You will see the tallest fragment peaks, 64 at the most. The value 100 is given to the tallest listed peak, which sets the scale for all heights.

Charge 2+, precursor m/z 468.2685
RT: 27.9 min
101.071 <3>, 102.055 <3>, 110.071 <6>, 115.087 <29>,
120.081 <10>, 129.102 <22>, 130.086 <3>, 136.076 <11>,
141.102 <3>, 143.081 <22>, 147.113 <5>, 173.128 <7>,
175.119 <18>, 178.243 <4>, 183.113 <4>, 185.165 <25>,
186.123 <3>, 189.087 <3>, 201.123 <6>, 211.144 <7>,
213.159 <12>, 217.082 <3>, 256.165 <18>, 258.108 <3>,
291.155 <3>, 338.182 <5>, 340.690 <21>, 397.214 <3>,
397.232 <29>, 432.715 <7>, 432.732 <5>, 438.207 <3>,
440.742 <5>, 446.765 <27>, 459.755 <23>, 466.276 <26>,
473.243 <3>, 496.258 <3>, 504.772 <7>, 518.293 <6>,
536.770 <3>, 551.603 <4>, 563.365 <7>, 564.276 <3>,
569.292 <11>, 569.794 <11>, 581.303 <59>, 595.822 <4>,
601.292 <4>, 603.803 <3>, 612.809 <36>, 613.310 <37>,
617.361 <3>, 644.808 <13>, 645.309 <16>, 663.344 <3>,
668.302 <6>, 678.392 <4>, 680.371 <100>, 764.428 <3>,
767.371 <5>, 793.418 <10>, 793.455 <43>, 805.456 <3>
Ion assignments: [(175.119, "y1+ +R"), (338.182, "y2+ +Y"), (466.276, "y3+ +K"), (581.303, "y4+ +D"), (291.155, "y4++"), (680.371, "y5+ +V"), (340.690, "y5++"), (793.455, "y6+ +I"), (397.232, "y6++"), (143.081, "b1+ +(carb)-V"), (256.165, "b2+ +I"), (564.276, "y4-NH3+"), (663.344, "y5-NH3+"), (115.087, "a1+"), (459.755, "precursor-NH3++"), (185.165, "IV-CO internal"), (213.159, "IV internal"), (136.076, "Y immonium")]
Top hit: (carb)-VIVDKYR
Probability: 80%
Other contenders: something unlisted (20%)

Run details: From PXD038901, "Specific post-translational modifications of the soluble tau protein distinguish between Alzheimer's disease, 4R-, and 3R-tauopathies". Taxonomy: Homo sapiens. The sample: material: post mortem brain cortex. Digestion of the proteins employed trypsin. Peptides were fragmented with HCD and the spectra were recorded on Orbitrap Fusion Lumos.